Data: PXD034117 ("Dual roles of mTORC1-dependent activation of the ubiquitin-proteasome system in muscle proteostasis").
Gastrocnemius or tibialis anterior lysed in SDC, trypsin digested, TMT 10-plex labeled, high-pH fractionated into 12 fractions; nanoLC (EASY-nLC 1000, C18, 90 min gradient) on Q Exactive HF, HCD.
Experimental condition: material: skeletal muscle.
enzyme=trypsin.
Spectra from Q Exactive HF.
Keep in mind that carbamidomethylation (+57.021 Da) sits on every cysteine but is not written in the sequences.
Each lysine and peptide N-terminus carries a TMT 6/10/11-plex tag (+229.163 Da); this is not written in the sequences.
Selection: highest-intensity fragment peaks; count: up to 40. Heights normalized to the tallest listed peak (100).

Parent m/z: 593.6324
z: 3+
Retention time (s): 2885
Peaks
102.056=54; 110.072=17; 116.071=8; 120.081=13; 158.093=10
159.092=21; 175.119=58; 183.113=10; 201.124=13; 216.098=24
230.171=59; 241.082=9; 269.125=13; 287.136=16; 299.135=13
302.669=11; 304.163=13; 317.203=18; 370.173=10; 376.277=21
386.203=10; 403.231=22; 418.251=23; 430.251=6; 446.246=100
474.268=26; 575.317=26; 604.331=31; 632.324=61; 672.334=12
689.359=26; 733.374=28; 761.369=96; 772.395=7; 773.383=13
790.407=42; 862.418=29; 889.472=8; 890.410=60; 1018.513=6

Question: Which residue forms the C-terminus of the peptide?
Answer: The residue is arginine (R).

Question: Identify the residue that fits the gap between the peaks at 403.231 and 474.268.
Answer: That is a gap of 71.037, so it matches alanine (A) (residue mass 71.037).

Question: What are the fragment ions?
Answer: 175.12 (y1 +R) | 304.16 (y2 +E) | 403.23 (y3 +V) | 474.27 (y4 +A) | 575.32 (y5 +T) | 689.36 (y6 +N) | 790.41 (y7 +T) | 889.47 (y8 +V) | 1018.51 (y9 +E) | 317.20 (b1 +S) | 446.25 (b2 +E) | 632.32 (b3 +W) | 761.37 (b4 +E) | 890.41 (b5 +E) | 158.09 (y1-NH3) | 287.14 (y2-NH3) | 386.20 (y3-NH3) | 672.33 (y6-NH3) | 772.40 (y7-H2O) | 773.38 (y7-NH3) | 418.25 (a2) | 604.33 (a3) | 733.37 (a4) | 862.42 (a5) | 183.11 (VT-H2O internal) | 201.12 (VT internal) | 216.10 (TN internal) | 102.06 (imm(E)) | 159.09 (imm(W)) | 230.17 (whole tag)

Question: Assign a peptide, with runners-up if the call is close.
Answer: SEWEEVTNTAVER 99%

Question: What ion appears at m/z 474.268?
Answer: The annotation at m/z 474.268 is y4, which stands for the last 4 residues (AVER), charge 1+.

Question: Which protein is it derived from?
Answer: Titin (Ttn, A2ASS6), residues 17333 to 17345.

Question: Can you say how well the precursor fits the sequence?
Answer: m/z calculated: 593.6301. Resulting error: +3.8 ppm.

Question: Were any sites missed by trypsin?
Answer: No missed cleavages.